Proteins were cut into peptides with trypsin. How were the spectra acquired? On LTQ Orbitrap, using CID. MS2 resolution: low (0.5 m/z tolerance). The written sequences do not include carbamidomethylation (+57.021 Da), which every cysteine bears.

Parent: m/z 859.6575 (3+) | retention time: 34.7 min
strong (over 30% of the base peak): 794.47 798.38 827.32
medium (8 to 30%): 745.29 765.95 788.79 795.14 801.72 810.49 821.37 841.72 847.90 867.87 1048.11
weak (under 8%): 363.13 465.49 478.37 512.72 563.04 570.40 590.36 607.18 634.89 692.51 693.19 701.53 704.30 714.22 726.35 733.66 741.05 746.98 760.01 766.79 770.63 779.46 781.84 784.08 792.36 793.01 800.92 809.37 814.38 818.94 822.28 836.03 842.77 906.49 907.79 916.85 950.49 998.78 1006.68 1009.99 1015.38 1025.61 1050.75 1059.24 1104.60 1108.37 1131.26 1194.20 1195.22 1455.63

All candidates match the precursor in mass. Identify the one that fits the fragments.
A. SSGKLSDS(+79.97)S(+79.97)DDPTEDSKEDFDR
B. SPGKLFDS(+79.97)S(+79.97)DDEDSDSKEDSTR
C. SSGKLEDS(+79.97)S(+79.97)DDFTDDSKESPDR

The answer is B, SPGKLFDS(+79.97)S(+79.97)DDEDSDSKEDSTR. Matched b and y ion counts: 7 for A, 15 for B and 2 for C.

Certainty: 0.95
Marked peaks:
* 827.32 = prec-98(3+)
* 798.38 = y20(3+) or y21-98(3+)
* 867.87 = y15-98(2+)
* 801.72 = b21(3+)
* 765.95 = y20-98(3+)
* 745.29 = b7
* 1048.11 = y17(2+)
* 692.51 = y12(2+)
* 1059.24 = b19-98(2+)
* 607.18 = y5
* 634.89 = y11(2+)
* 363.13 = y3
* 478.37 = y4
* 916.85 = y15(2+)
* 814.38 = b8-98
* 1455.63 = b13-98
* 1104.60 = y18(2+)